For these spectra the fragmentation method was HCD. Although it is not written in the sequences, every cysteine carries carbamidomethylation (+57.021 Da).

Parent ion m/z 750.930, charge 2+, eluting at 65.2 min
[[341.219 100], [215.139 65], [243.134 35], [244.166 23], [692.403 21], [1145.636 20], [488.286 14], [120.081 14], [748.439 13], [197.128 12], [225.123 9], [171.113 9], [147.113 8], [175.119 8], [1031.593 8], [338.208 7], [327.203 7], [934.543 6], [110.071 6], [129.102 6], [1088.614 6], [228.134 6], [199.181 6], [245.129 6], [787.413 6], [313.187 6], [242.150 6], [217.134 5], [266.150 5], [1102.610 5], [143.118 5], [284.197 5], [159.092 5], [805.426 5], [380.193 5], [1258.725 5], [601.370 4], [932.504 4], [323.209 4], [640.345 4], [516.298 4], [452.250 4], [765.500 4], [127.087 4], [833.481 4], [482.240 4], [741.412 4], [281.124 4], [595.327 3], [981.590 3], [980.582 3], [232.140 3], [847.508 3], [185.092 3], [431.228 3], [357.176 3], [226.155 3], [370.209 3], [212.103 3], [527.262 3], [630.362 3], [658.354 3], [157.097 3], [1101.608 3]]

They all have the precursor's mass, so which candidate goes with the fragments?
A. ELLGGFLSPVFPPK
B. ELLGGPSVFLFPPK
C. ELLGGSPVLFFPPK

B, that is, ELLGGPSVFLFPPK. Compare the matched b and y ions: 10 for A, 14 for B and 12 for C.

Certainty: very high, 99%
Assignments: 341.219 y3 | 215.139 a2 | 243.134 b2 | 244.166 y2 | 1145.636 y11 | 488.286 y4 | 120.081 imm F | 748.439 y6 | 225.123 b2-H2O | 171.113 int(LG) | 147.113 y1 | 1031.593 y9 | 338.208 b3-H2O | 934.543 y8 | 129.102 y1-H2O | 1088.614 y10 | 228.134 int(LGG) | 245.129 int(FP) | 217.134 int(FP-CO) | 143.118 int(LG-CO) | 284.197 int(LLG) | 1258.725 y12 | 601.370 y5 | 323.209 y3-H2O | 516.298 y9++ | 452.250 b5-H2O | 847.508 y7 | 185.092 int(PS) | 431.228 int(PSVF) | 226.155 y2-H2O | 212.103 int(GGP) | 157.097 int(PS-CO)